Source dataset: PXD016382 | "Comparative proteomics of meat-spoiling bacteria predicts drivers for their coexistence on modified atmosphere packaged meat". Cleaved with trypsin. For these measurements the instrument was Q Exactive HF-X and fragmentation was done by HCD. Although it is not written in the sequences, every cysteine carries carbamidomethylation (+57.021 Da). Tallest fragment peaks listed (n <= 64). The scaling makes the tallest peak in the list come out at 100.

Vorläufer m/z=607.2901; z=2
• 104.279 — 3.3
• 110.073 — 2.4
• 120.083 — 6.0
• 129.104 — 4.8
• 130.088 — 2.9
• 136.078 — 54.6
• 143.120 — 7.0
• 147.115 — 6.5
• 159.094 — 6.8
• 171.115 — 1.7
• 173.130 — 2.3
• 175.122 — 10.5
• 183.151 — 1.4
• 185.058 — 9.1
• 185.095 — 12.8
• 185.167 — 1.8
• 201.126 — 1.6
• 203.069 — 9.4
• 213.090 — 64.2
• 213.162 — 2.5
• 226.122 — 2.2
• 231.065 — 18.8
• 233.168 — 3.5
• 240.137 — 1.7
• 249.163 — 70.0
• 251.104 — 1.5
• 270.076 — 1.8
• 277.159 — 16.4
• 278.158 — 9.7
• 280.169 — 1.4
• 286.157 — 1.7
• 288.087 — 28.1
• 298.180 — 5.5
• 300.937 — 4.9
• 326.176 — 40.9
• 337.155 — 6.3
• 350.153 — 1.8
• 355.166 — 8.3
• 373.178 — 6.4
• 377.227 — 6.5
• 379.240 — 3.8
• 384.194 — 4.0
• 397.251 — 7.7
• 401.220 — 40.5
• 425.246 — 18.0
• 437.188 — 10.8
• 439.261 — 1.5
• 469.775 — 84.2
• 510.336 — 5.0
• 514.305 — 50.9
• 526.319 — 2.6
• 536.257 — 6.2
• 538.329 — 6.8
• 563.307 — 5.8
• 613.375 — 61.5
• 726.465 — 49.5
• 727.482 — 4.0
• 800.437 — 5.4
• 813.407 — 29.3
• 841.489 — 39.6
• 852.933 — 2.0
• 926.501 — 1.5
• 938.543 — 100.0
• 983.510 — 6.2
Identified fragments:
147.115 y1+
278.158 y2+
377.227 y3+
563.307 y4+
813.407 y6+
926.501 y7+
983.510 y8+
231.065 b2+
288.087 b3+
129.104 y1-H2O+
130.088 y1-NH3+
270.076 b3-H2O+
203.069 a2+
136.078 imm. Y
159.094 imm. W
Proposed peptide: DDGISYWVMK (99%)
Modified residues: none | Calculated monoisotopic mass: 1212.5485 Da | Error: +14.1 ppm | Observed mass: 1212.566 Da
Likely co-fragmented peptide: YLPDIVLPER, charge 2, m/z 607.85; its peaks: y1+ 175.122, b2+ 277.159, y3+ 401.220, y4+ 514.305, y5+ 613.375, y6+ 726.465, y7+ 841.489, y8+ 938.543